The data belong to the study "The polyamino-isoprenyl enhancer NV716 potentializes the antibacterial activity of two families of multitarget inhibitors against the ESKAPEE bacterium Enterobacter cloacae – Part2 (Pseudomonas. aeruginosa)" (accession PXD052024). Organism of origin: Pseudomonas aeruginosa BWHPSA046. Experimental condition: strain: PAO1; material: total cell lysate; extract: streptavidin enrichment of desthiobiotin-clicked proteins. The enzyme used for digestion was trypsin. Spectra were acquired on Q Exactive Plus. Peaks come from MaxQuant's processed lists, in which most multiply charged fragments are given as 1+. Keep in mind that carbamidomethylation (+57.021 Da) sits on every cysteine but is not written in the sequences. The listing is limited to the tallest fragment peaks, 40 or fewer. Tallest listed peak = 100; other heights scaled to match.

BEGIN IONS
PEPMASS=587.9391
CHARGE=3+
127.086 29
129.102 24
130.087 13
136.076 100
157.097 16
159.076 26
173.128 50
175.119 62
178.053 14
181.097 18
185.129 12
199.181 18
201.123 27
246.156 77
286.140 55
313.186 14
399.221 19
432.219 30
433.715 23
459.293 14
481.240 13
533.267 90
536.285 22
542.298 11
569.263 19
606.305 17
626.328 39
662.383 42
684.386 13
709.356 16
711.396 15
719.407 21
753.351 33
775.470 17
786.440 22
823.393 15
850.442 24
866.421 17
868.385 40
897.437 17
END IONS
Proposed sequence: LHTELDNADGYTADAR
Reliability: very high
Competing matches: nothing close
Formula: C73H112N22O29
Calculated mass: 1760.7966 Da
Cleavages seen: 10 of 15
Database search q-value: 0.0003
Neutral mass: 1760.795 Da
Order not shown by the fragments: L1-E4, L5-D6, G10-Y11
Fragment annotation:
- 175.119: y1
- 246.156: y2
- 181.097: y3^2+
- 432.219: y4
- 533.267: y5
- 753.351: y7
- 868.385: y8
- 481.240: b4
- 709.356: b6
- 823.393: b7
- 136.076: imm. Y